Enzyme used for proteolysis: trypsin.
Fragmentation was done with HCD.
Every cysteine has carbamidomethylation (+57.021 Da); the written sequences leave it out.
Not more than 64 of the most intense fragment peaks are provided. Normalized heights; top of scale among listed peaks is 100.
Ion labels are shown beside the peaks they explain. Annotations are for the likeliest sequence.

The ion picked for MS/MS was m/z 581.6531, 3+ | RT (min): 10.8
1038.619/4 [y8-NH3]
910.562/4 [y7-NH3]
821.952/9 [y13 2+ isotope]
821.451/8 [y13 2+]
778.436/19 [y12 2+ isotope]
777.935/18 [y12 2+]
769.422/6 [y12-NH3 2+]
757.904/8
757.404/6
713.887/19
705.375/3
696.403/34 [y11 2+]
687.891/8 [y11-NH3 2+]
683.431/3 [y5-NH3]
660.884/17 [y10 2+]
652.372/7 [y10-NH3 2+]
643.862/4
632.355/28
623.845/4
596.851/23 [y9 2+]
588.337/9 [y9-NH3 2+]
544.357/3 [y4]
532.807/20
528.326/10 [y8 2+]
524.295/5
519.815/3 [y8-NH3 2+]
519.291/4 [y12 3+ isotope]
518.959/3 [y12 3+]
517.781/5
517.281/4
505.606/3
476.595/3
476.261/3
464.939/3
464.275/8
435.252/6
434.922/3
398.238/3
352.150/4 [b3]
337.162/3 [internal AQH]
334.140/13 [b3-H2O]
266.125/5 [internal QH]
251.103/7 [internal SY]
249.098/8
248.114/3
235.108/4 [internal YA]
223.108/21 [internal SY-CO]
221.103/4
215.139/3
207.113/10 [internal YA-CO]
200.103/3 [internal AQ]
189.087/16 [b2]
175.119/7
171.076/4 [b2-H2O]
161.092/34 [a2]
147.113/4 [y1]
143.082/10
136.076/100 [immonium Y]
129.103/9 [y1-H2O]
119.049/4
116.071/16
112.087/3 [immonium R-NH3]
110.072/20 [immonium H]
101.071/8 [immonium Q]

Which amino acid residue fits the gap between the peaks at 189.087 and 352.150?
A residue mass of 163.063, that of tyrosine (Y), matches the observed gap of 163.063.

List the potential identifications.
TSYAQHQQVRQIRK (firm)